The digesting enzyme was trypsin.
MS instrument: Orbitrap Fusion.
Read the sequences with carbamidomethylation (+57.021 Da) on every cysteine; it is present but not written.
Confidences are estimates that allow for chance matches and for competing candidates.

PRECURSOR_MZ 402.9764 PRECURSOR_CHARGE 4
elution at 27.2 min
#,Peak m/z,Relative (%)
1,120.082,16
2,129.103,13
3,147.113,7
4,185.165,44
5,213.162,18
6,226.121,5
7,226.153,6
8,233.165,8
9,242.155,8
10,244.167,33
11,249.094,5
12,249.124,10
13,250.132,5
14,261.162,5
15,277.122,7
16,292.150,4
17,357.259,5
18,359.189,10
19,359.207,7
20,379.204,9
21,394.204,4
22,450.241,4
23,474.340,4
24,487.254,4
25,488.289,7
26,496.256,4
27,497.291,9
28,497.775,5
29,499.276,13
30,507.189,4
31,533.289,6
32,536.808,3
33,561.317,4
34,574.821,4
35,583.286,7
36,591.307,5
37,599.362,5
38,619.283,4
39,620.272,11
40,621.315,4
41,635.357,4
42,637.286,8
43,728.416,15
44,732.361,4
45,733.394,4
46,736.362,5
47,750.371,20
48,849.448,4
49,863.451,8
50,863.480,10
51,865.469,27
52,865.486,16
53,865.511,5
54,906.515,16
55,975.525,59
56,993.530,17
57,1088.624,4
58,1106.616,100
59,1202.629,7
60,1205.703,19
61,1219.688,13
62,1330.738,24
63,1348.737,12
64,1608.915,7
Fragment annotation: 147.113 y_1, 359.189 y_3, 496.256 y_4, 583.286 y_5, 292.150 y_5²⁺, 906.515 y_8, 574.821 y_10²⁺, 1219.688 y_11, 1348.737 y_12, 450.241 y_12³⁺, 499.276 y_13³⁺, 261.162 b_2, 129.103 y_1-H2O, 1202.629 y_11-NH3, 1330.738 b_12-NH3, 233.165 a_2, 120.082 Imm-F
Matches:
1. IFEANKPLLSHPDK | probable, 95%
Elemental formula: C74H117N19O21
Theoretical neutral mass: 1607.8671 Da
Share of listed intensity explained: 22%
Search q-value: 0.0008
Precursor neutral mass: 1607.876 Da
Order taken from the database: N5-K6, P7-L9, P12-D13